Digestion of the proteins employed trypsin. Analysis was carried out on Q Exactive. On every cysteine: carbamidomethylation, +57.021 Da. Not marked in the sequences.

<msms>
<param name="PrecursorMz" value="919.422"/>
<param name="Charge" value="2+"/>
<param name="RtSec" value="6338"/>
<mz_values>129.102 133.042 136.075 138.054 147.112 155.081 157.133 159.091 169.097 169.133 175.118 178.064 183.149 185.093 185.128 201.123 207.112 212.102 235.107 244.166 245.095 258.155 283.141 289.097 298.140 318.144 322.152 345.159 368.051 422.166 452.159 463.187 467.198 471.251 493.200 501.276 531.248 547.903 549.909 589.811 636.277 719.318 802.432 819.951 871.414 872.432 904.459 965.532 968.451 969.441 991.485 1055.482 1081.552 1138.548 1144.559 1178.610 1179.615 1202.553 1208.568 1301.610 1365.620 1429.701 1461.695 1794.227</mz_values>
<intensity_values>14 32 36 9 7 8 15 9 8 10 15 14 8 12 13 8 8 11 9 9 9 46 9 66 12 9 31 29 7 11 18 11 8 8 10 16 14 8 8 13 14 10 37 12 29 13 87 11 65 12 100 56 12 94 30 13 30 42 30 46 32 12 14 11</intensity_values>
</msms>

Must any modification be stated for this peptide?
Yes. Present: oxidation on M14.

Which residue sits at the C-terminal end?
R (arginine).

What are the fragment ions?
133.042 is C(cam) immonium; 136.075 is Y immonium; 157.133 is a2; 175.118 is y1; 185.128 is b2; 258.155 is y2-CH4SO; 322.152 is y2; 345.159 is b3; 452.159 is internal-CQY; 531.248 is y5-CH4SO; 636.277 is b5; 871.414 is y7; 968.451 is y8; 991.485 is y9-CH4SO; 1055.482 is y9; 1138.548 is y10-CH4SO; 1202.553 is y10; 1301.610 is y11-CH4SO; 1365.620 is y11

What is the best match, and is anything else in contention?
ALCQYFSPYLSADM[Oxidation]R 90%

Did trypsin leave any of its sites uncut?
No, none.

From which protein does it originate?
GPS1 (MEDL_44002, A0A8S3TL95), residues 378 to 392 (shared; other genes: 1).

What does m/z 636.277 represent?
m/z 636.277 is identified as b5, representing the first 5 residues (ALCQY), charge 1+.

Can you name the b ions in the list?
b2, b3 and b5.